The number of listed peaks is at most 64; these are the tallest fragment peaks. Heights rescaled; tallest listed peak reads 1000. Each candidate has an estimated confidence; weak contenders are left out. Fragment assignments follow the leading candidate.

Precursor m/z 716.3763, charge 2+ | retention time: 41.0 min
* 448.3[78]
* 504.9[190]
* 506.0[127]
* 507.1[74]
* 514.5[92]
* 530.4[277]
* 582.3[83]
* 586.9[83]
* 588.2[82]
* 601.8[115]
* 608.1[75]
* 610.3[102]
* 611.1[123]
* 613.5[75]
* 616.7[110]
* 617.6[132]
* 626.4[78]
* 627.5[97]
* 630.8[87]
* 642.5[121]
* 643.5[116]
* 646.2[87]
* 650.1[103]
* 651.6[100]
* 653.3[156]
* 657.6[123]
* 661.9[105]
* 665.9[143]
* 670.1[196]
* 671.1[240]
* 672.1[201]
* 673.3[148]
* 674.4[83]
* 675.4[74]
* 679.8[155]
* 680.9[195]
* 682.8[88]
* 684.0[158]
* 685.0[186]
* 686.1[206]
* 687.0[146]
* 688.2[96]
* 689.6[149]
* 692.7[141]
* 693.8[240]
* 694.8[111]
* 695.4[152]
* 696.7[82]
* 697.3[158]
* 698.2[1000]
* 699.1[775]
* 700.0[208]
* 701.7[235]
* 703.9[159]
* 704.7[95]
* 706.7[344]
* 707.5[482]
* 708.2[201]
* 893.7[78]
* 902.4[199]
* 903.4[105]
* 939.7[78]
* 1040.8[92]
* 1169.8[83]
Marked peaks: y9 902.4, b4 530.4, b5 +P 627.5, b10 1040.8, b11 +E 1169.8, b5-NH3 610.3, precursor-H2O^2 707.5, y9 M+1 903.4
Possible peptides:
1. FRLLPVGGSLEDE, probability 98%
PTMs: none
Mass error: -1.7 ppm
Matched intensity: 14%
Bonds covered: 4 of 12
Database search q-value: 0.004
Neutral mass: 1430.738 Da
Order taken from the database: F1-L4, V6-L10, D12-E13

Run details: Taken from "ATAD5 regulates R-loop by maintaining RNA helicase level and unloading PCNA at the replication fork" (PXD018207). The sample derives from Homo sapiens. Sample details: strain: HEK293T; material: nuclear extract; extract: Strep-Tactin pull-down. Digestion protease: trypsin. Acquisition details: instrument Orbitrap Fusion Lumos, fragmentation CID. Low-resolution MS/MS; allow 0.5 m/z on fragment masses.